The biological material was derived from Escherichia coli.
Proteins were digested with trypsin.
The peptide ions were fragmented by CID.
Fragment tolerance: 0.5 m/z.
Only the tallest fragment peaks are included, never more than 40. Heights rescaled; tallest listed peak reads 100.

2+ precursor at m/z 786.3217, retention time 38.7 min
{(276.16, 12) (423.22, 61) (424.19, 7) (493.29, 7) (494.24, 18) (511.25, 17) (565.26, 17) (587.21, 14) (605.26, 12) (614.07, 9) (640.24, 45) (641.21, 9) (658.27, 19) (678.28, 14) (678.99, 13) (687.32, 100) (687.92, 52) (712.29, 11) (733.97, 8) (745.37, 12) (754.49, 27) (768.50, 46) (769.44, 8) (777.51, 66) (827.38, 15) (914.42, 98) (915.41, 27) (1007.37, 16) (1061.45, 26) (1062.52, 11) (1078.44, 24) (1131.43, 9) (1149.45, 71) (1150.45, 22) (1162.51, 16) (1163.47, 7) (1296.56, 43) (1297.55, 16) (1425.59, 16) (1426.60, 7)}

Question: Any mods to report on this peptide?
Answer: Yes, namely cyclisation to pyroglutamate on the N-terminus, oxidation on M6 and oxidation on M9.

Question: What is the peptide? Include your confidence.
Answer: (pyro)-QSPNTM(ox)SDM(ox)AAFEK
Match confidence: high

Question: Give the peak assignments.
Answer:
* 687.32 = y12^2
* 914.42 = y8
* 1149.45 = b11
* 777.51 = precursor-H2O^2
* 423.22 = y3
* 640.24 = b6-H2O
* 1296.56 = b12
* 915.41 = y8+i
* 1061.45 = y9
* 1078.44 = b10
* 1150.45 = b11+i
* 658.27 = b6
* 494.24 = y4 or b5-NH3
* 511.25 = b5
* 565.26 = y5
* 1425.59 = b13
* 1162.51 = y10
* 1007.37 = b9
* 1297.55 = b12+i
* 827.38 = y7
* 678.28 = y12-H2O^2
* 276.16 = y2
* 745.37 = b7
* 1062.52 = y9+i
* 712.29 = y6
* 1131.43 = b11-H2O
* 1163.47 = y10+i
* 424.19 = y3+i
* 493.29 = b5-H2O
* 1426.60 = b13+i

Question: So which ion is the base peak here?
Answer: The peak at m/z 687.32 is y12^2: the last 12 residues (PNTMSDMAAFEK), charge 2+.